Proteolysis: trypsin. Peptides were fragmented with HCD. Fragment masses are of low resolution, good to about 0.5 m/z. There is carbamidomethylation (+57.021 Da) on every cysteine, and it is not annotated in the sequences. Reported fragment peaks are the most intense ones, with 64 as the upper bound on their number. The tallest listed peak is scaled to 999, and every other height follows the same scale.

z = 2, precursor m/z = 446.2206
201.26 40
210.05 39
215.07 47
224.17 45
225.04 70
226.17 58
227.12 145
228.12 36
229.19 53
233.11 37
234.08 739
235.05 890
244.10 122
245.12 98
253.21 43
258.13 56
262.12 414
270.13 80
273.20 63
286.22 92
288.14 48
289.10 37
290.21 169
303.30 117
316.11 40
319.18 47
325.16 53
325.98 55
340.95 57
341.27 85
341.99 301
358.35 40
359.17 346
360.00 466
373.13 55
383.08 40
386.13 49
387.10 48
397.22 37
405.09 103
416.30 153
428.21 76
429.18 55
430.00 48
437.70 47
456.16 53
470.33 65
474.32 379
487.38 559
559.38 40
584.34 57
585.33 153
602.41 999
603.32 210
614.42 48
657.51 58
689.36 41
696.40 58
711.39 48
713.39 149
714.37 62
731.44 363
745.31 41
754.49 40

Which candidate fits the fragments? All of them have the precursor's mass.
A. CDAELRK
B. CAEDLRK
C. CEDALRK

Answer: C
Matched fragment ions of the b and y series: 6 for A, 5 for B and 10 for C.

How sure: 99%
Labelled peaks: [(244.10, "y4++"), (262.12, "a2+"), (286.22, "y2-NH3+"), (290.21, "b2+"), (303.30, "y2+"), (405.09, "b3+"), (416.30, "y3+"), (470.33, "y4-NH3+"), (487.38, "y4+"), (585.33, "y5-NH3+"), (602.41, "y5+"), (603.32, "y5+ isotope"), (713.39, "y6-H2O+"), (731.44, "y6+"), (745.31, "b6+")]